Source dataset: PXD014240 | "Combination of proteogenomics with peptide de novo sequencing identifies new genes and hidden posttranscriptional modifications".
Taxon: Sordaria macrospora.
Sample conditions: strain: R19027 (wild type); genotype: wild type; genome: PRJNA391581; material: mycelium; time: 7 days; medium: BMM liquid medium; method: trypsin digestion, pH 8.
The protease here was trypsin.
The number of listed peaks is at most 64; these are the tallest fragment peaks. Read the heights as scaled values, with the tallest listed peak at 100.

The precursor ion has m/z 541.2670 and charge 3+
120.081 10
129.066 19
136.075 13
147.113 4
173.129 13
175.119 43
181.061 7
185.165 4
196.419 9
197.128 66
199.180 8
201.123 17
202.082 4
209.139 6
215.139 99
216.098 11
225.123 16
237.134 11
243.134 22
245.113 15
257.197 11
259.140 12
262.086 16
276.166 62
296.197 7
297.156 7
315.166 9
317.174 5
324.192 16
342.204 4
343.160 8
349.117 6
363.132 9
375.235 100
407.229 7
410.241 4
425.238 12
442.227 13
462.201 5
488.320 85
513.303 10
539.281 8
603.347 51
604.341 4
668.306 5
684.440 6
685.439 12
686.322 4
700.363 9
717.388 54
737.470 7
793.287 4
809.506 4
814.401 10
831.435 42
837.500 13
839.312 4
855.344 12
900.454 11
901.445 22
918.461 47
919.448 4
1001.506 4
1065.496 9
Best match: EIVTNM[Oxidation]SNNDLVTR
Confidence: 99%
Mods: oxidation on M6
Intensity explained: 75%
Species: Sordaria macrospora
Assignments:
y3: 375.235
a2: 215.139
y4: 488.320
y2: 276.166
y6: 717.388
y5: 603.347
y8: 918.461
y1: 175.119
y7: 831.435
b2: 243.134
y8-NH3: 901.445
VT internal: 201.123
NM[Oxidation] internal: 262.086
b3-H2O: 324.192
b2-H2O: 225.123
VT-CO internal: 173.129
NDLV internal: 442.227
b4-H2O: 425.238
y2-NH3: 259.140
TN internal: 216.098
y8-H2O: 900.454
y7-NH3: 814.401
VTN internal: 315.166
TNM[Oxidation] internal: 363.132
y9: 1065.496
y6-NH3: 700.363
b5-H2O: 539.281
NDL internal: 343.160
VTN-H2O internal: 297.156
NM[Oxidation]S internal: 349.117
VTNM[Oxidation] internal: 462.201
b3: 342.204
y9-CH4SO: 1001.506
b6-H2O: 686.322
SN internal: 202.082